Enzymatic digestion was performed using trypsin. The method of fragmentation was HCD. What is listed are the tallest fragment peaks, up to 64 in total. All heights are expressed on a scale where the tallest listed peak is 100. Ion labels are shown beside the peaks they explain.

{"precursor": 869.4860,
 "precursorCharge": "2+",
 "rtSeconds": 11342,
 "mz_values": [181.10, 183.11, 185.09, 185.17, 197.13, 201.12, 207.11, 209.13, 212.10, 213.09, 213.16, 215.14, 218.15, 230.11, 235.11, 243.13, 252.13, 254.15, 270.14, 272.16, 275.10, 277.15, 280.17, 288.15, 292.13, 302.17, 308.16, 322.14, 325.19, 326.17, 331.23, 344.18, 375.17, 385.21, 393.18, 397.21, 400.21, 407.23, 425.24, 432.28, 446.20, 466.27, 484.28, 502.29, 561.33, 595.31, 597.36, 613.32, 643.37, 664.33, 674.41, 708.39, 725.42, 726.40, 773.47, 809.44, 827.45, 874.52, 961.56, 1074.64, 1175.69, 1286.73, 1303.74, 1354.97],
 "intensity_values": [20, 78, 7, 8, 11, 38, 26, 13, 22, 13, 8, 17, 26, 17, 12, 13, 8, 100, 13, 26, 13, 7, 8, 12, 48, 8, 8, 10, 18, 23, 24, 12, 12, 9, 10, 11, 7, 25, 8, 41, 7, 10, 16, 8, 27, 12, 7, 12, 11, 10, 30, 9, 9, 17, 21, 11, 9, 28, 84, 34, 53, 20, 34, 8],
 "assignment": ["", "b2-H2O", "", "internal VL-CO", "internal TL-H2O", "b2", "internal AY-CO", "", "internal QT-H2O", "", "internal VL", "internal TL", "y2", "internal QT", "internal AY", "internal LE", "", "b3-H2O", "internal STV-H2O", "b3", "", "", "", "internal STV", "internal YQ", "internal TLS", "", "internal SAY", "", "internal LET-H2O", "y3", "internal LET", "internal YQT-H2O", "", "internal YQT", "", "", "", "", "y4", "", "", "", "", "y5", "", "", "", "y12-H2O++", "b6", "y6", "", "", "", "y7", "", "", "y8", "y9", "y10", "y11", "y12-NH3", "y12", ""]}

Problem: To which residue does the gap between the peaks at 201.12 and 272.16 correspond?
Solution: The residue mass of alanine (A) is 71.04, which matches the gap of 71.04.

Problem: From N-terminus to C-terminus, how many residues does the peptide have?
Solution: 16 residues long.

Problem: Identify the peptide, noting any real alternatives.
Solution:
  LSAYQTLSTVLETLAK [0.99]

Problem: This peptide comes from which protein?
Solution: Isoleucine--tRNA ligase (ileS, Q8KFL5), residues 771 to 786.

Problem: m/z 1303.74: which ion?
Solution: Peak m/z 1303.74 -> y12: the last 12 residues (QTLSTVLETLAK), charge 1+.